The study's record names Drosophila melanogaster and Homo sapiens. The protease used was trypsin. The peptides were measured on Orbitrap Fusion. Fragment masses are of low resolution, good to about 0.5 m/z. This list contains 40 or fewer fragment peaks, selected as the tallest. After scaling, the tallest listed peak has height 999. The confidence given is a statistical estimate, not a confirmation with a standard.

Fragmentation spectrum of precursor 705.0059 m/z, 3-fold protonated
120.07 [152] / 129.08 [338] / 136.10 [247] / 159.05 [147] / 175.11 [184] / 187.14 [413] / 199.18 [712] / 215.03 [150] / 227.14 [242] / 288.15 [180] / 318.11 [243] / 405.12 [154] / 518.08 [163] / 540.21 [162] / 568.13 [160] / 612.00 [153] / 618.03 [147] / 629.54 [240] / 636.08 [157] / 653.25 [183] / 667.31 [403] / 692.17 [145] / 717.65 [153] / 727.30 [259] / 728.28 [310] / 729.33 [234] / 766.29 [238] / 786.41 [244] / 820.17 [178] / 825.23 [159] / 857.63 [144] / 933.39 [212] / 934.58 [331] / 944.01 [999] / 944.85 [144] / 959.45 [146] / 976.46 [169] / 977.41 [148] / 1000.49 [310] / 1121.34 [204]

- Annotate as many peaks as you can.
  {"129.08": "y1-H2O+", "199.18": "a2+", "227.14": "b2+", "540.21": "b10++", "568.13": "y4+", "618.03": "y10++", "667.31": "y17+++", "717.65": "y12++", "766.29": "b7+", "786.41": "y13++", "820.17": "y6+", "933.39": "y7+ or b16++", "944.01": "y16++", "1000.49": "y17++", "1121.34": "y9+"}

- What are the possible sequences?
    IIGEEHSLLSTLDHC[+57.0215]C[+57.0215]TK 99%

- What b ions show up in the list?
  b2, b7 and b10.

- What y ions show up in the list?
  y4, y6, y9, y10, y12, y13, y16 and y17.